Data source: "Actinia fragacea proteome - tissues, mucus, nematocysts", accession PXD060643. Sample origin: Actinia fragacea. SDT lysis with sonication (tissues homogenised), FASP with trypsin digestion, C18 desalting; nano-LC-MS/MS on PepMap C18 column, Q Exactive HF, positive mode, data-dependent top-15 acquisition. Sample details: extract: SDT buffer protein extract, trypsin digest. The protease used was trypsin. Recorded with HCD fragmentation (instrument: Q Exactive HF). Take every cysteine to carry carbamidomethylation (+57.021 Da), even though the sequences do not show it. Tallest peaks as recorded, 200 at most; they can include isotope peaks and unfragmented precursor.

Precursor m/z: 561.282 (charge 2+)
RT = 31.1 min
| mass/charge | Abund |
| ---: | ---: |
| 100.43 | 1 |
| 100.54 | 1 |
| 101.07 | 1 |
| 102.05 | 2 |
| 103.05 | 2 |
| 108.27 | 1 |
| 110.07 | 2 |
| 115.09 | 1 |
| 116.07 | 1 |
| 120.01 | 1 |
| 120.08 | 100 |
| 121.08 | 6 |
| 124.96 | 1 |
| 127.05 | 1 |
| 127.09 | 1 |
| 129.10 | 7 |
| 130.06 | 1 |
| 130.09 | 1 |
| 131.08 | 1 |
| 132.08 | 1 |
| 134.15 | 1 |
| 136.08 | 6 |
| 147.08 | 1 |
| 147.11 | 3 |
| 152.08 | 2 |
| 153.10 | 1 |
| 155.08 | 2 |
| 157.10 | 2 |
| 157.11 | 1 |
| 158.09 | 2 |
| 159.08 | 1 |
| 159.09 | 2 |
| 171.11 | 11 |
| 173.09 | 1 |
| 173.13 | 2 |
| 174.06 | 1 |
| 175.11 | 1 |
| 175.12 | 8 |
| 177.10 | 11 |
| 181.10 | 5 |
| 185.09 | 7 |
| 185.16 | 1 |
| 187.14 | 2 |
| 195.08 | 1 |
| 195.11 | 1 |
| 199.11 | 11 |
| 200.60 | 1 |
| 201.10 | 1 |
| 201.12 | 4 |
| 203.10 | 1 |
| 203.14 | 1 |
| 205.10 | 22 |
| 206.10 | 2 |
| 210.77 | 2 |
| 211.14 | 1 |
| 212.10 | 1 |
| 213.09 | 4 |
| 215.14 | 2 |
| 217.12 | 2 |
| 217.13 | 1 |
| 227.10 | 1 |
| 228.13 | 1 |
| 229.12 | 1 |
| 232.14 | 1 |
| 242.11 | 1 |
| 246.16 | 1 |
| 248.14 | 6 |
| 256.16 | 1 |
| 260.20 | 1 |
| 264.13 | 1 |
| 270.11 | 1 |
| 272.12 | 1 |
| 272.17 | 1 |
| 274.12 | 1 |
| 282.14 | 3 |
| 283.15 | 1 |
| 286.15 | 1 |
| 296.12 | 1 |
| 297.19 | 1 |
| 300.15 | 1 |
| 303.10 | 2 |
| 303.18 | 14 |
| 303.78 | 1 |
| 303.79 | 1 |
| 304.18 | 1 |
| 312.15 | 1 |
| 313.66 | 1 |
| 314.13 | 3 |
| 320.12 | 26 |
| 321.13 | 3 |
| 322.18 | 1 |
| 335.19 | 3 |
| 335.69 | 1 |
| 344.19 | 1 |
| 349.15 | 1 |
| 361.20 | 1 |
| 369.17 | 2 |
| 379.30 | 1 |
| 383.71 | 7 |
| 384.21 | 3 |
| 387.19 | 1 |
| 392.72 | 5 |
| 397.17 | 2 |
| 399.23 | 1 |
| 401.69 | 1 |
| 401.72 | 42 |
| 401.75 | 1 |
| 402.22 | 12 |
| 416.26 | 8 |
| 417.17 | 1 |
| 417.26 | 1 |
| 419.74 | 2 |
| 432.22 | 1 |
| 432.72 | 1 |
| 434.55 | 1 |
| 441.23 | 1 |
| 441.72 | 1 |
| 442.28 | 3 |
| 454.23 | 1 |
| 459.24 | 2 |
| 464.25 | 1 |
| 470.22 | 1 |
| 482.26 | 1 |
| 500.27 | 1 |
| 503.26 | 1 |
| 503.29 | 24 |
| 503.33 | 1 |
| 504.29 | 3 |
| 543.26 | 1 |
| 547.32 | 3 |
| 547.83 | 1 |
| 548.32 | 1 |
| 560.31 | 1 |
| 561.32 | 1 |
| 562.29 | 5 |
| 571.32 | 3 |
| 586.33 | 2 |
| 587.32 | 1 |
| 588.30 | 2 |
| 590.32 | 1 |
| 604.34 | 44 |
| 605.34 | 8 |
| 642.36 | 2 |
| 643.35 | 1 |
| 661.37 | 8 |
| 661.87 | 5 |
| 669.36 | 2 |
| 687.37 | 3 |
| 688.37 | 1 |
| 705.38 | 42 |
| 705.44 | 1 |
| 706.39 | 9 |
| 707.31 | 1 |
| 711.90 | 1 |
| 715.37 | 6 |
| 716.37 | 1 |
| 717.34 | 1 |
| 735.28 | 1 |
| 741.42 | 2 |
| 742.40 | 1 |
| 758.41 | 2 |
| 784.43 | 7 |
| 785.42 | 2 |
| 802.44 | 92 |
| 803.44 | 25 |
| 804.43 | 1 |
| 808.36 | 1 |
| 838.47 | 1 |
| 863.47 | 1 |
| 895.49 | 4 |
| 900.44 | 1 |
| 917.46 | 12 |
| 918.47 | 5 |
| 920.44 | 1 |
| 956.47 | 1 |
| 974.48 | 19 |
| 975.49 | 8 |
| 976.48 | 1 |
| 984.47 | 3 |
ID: FGDPTTSLGAR, probability 99%
PTMs: none
Elemental formula: C48H76N14O17
Intensity explained: 77%
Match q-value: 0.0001
Protein match: Metalloendopeptidase (LOC116293897, A0A6P8HLH9)
Specificity: one end was not made by the enzyme
Ion assignments: 120.08 (immonium F), 802.44 (y8), 604.34 (y6), 705.38 (y7), 401.72 (y8++), 320.12 (b3), 803.44 (y8 13C), 503.29 (y5), 205.10 (b2), 974.48 (y10), 303.18 (y3), 917.46 (y9), 402.22 (y8++ 13C), 199.11 (internal PT), 171.11 (internal LG), 177.10 (a2), 706.39 (y7 13C), 175.12 (y1), 416.26 (y4), 605.34 (y6 13C), 975.49 (y10 13C), 185.09 (internal DP-CO), 784.43 (y8-H2O), 121.08 (immonium F 13C), 392.72 (y8-H2O++), 918.47 (y9 13C), 181.10 (internal PT-H2O), 213.09 (internal DP), 201.12 (internal SL), 282.14 (internal PTT-H2O), 504.29 (y5 13C), 314.13 (internal DPT), 321.13 (b3 13C), 687.37 (y7-H2O), 785.42 (y8-H2O 13C), 206.10 (b2 13C), 586.33 (y6-H2O), 459.24 (y9++), 158.09 (y1-NH3), 173.13 (internal SL-CO), 300.15 (internal PTT), 270.11 (internal GDP), 246.16 (y2), 296.12 (internal DPT-H2O), 417.26 (y4 13C), 956.47 (y10-H2O), 976.48 (y10 13C2), 399.23 (y4-NH3), 387.19 (internal PTTS), 286.15 (y3-NH3), 344.19 (y7-H2O++), 304.18 (y3 13C), 900.44 (y9-NH3), 283.15 (internal PTT-H2O 13C), 203.10 (internal TT), 500.27 (internal PTTSL), 417.17 (b4), 157.11 (y1-H2O)